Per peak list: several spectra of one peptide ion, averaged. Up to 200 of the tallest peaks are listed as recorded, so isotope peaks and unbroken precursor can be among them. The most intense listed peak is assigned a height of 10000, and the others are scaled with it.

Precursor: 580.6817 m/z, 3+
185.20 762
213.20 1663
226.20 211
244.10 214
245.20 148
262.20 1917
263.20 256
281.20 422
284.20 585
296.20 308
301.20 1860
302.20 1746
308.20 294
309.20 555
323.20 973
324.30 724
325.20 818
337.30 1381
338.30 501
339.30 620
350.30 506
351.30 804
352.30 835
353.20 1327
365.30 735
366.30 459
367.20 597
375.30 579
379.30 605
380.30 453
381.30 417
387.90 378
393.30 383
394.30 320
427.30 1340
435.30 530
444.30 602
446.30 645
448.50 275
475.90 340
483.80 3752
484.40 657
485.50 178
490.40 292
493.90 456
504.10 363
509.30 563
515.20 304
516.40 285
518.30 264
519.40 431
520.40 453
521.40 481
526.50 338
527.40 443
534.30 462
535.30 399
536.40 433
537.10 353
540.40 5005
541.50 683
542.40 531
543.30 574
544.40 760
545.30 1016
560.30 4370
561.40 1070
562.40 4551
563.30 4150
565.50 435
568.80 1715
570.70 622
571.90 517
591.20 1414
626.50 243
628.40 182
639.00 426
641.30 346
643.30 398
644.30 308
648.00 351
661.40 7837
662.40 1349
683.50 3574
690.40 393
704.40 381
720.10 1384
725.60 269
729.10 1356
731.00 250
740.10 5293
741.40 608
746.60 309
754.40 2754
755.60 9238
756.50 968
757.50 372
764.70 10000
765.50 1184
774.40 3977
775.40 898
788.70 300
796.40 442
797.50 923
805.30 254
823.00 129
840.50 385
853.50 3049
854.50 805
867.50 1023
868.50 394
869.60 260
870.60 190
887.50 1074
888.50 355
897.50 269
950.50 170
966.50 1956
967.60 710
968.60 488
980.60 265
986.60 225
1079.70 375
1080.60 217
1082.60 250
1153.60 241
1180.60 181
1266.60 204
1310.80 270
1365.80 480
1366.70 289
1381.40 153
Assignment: LVAPPLYVLLTNALDK
How sure: 0.99
Molecular formula: C83H138N18O22; Calculated mass: 1739.0233 Da; Share of listed intensity explained: 61%; Protein: Eukaryotic translation initiation factor 2 subunit alpha (tif211, P56286); Protein positions: 223-238; Species: Schizosaccharomyces pombe; Stretches of unproven order: L1-V2, P4-Y7
Peak assignments:
- 185.20: a2
- 213.20: b2
- 262.20: y2
- 284.20: b3
- 353.20: a4
- 375.30: y3
- 427.30: b8++
- 444.30: y8++
- 446.30: y4
- 483.80: b9++
- 540.40: b10++
- 560.30: y5
- 561.40: y5 isotope
- 591.20: b11++ or b6
- 661.40: y6
- 662.40: y6 isotope
- 683.50: b13++
- 720.10: y13-H2O++
- 729.10: y13++
- 740.10: b14++
- 754.40: b7
- 755.60: y14-H2O++
- 764.70: y14++
- 774.40: y7
- 775.40: y7 isotope
- 797.50: b15++
- 853.50: b8
- 854.50: b8 isotope
- 887.50: y8
- 888.50: y8 isotope
- 966.50: b9
- 967.60: b9 isotope
- 986.60: y9
- 1079.70: b10
- 1080.60: b10 isotope
- 1180.60: b11
- 1365.80: b13
- 1366.70: b13 isotope

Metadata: The sample under study is from Schizosaccharomyces pombe. Fragmentation | CID. Fragment m/z values are accurate only to about 0.5.